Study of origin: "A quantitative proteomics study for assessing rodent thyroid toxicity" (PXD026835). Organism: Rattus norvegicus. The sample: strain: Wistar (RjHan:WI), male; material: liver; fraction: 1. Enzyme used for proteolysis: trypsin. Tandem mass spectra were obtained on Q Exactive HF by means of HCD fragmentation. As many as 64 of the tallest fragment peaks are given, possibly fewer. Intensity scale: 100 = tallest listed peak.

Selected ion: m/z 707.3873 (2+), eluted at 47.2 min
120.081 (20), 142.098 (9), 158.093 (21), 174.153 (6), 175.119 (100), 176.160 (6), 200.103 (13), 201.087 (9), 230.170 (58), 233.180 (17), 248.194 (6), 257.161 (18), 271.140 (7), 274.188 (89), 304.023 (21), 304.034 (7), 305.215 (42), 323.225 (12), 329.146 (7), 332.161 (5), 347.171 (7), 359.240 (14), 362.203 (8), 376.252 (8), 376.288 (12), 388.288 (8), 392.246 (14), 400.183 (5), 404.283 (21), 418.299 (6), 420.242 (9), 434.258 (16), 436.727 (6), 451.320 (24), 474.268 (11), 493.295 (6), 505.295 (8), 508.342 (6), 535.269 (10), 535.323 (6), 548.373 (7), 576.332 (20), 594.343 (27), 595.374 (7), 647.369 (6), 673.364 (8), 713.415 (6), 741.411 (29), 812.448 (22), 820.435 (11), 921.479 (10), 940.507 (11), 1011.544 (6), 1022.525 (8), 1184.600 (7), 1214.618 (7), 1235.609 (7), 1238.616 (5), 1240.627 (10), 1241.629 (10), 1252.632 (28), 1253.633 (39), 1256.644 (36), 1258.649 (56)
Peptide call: [+304.2071]-STTFAQAEVR
Assignment confidence: high, 99%
Not ruled out: none close
Mods: a TMTpro tag on the N-terminus
Formula: C55[13C]7H101N15[15N]2O20
Precursor error: +1.1 ppm
Protein: Leucine-rich PPR motif-containing protein, mitochondrial (Lrpprc, Q5SGE0)
Location: 503-512
Taxon: Rattus norvegicus
Measured neutral mass: 1412.760 Da
Residues the ladder does not order: none
Fragment matches:
120.081 F immonium
158.093 y1-NH3
175.119 y1
200.103 int(AQ)
201.087 int(AE)
257.161 y2-NH3
271.140 int(AQA)
274.188 y2
305.215 intact tag
329.146 int(QAE)
347.171 int(FAQ)
392.246 b1
400.183 int(AQAE)
474.268 y4
493.295 b2
576.332 b3-H2O
594.343 b3
673.364 y6
713.415 a4
741.411 b4
812.448 b5
820.435 y7
921.479 y8
940.507 b6
1011.544 b7
1022.525 y9